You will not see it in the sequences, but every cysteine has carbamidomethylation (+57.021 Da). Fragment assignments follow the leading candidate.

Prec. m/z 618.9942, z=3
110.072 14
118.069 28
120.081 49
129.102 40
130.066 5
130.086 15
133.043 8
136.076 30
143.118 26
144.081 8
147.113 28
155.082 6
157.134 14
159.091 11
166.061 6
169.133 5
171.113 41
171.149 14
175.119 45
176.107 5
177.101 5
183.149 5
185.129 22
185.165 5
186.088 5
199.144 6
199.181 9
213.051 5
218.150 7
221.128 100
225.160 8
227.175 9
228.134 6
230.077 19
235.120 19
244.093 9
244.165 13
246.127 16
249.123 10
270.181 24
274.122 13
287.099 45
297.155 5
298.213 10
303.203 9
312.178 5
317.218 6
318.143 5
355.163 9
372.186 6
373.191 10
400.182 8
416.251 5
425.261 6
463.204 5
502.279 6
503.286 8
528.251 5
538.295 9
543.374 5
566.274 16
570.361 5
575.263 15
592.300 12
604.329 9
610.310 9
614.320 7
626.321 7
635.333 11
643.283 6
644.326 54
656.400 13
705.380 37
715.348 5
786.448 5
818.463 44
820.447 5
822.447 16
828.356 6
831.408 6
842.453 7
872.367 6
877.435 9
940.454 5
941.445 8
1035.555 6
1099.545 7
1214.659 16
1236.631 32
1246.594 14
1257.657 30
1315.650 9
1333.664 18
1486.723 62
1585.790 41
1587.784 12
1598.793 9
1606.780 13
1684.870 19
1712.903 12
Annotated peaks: 175.119 (y1), 543.374 (y4), 786.448 (y7), 1257.657 (y12), 715.348 (y14++), 1486.723 (y15), 1585.790 (y16), 1684.870 (y17), 171.113 (b2), 270.181 (b3), 592.300 (y11-NH3++), 143.118 (a2), 228.134 (internal GIG), 230.077 (internal GGD), 244.093 (internal DAG), 287.099 (internal GGDG)
Peptide call: VAVVGGDGIGEDAGDVIRR 0.90
PTMs: none
Calculated monoisotopic mass: 1853.9595 Da
Mass error: +0.7 ppm
Intensity explained: 26%
Protein match: phosphoglucomutase (alpha-D-glucose-1,6-bisphosphate-dependent) (LOC100828045, A0A0Q3K268)
Order not fixed by the main ion series: V1-A2, G6-D7, G8-D12, A13-D15, V16-R18

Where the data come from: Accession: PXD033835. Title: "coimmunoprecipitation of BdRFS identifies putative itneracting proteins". The biological source of the sample is Brachypodium distachyon. Recorded for this sample: material: leaf; health: healthy; extract: co-immunoprecipitation eluate, in-gel trypsin digest. Proteins were cut into peptides with trypsin. Note that the instrument was Q Exactive HF. Fragment peaks have been charge-reduced to 1+ wherever their charge could be determined.